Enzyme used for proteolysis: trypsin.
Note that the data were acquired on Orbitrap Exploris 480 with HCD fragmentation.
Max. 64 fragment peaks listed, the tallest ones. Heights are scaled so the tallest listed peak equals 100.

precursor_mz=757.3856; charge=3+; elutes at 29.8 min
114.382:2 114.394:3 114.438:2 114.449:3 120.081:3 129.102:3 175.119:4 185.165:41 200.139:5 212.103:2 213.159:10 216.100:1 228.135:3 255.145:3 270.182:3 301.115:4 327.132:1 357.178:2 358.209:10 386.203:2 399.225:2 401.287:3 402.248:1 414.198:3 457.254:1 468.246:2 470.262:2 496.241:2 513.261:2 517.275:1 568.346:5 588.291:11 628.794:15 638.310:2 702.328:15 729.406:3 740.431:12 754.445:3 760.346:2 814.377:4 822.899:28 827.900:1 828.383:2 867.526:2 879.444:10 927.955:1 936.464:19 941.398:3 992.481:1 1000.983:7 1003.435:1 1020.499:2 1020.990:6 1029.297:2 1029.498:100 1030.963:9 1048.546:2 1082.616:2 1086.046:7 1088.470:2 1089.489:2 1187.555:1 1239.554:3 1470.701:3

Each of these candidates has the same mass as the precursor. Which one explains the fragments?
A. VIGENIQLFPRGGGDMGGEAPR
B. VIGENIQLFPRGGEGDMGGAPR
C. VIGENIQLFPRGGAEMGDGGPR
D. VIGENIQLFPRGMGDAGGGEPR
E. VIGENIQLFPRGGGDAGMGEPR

B, peptide VIGENIQLFPRGGEGDMGGAPR. Matching the b and y ions to the spectrum gives 14 for A, 17 for B, 14 for C, 14 for D and 14 for E.

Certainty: 99%
Fragment matches: y20^2+ (1029.498) | a2 (185.165) | y16^2+ (822.899) | y18^2+ (936.464) | y13^2+ (628.794) | y14^2+ (702.328) | y6 (588.291) | b2 (213.159) | y17^2+ (879.444) | y21^2+ (1086.046) | y19^2+ (1000.983) | y20-17^2+ (1020.990) | internal NI-28 (200.139) | internal GEN (301.115) | y16-17^2+ (814.377) | y1 (175.119) | immonium F (120.081) | b3 (270.182) | internal NI (228.135) | internal IGEN (414.198) | y2-17 (255.145) | y13-17 (1239.554) | y8 (760.346) | b5-17 (496.241) | y20-18^2+ (1020.499) | b5 (513.261) | internal ENI (357.178) | b4 (399.225) | y11 (1003.435) | y5 (457.254) | y19-17^2+ (992.481) | y18-17^2+ (927.955)